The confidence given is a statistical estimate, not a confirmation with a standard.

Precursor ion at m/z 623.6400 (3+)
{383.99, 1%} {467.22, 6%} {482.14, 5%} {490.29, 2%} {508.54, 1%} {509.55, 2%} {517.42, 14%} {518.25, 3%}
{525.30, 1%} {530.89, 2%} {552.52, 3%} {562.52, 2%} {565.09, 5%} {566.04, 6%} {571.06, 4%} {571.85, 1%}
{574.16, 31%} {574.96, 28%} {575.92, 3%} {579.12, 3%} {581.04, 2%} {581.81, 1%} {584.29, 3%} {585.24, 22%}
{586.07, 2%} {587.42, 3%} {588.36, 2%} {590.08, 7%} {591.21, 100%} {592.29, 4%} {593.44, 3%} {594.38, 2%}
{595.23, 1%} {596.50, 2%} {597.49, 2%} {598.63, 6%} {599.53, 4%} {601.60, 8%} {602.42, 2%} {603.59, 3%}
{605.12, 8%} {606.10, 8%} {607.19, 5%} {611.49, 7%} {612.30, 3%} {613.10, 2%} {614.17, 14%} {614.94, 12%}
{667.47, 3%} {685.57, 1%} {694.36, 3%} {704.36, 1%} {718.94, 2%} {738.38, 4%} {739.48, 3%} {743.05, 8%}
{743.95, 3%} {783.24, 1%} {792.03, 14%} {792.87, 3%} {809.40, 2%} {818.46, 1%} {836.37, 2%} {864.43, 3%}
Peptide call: GTKPGS(+79.97)LDSHAAGQPLPR - likely, 75% / GTKPGSLDS(+79.97)HAAGQPLPR - long shot, 15% / GT(+79.97)KPGSLDSHAAGQPLPR - long shot, 10%
Too few site-determining ions to place the modification firmly.
Peak labels for the leading candidate: 591.21 precursor-H3PO4 3+, 792.03 y15 2+, 517.42 y10 2+ or b11-H3PO4 2+, 601.60 b12 2+, 743.05 b15 2+ or y15-H3PO4 2+, 667.47 y6, 836.37 b8

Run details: Species sampled: Mus musculus. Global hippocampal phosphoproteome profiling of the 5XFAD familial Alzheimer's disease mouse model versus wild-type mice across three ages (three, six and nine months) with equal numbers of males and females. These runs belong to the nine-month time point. Proteolytic enzyme: trypsin. Acquisition details: instrument LTQ Orbitrap Elite, fragmentation CID. Fragment masses are of low resolution, good to about 0.5 m/z.